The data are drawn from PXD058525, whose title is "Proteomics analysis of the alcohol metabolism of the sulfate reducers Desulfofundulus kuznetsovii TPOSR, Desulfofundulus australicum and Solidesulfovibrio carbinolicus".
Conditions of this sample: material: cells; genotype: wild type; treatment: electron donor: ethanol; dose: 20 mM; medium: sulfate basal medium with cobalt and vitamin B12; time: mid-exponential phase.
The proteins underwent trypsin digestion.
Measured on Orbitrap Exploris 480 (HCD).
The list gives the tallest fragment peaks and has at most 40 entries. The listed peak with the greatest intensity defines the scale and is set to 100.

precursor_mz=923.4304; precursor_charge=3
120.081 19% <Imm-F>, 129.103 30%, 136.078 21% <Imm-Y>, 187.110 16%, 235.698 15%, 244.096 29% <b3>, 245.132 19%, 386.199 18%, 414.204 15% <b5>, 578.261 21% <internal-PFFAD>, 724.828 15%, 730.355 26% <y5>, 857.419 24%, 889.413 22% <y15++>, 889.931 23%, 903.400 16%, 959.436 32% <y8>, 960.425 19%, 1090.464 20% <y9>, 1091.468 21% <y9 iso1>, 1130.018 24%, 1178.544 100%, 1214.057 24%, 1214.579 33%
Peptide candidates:
* GADVAPFFADPAKYEVMGGDYYTQR (confidence 0.90)
Chemical formula: C126H178N30O39S; Precursor mass error: +3.8 ppm; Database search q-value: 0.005; Protein: Aldehyde oxidoreductase (C3Y92_17455, A0A4P6HNU9); Position in protein: 339-363; Observed mass: 2767.269 Da; Order not shown by the fragments: G1-D3, V4-A5, P6-D10, P11-V16, G18-D20, Y21-R25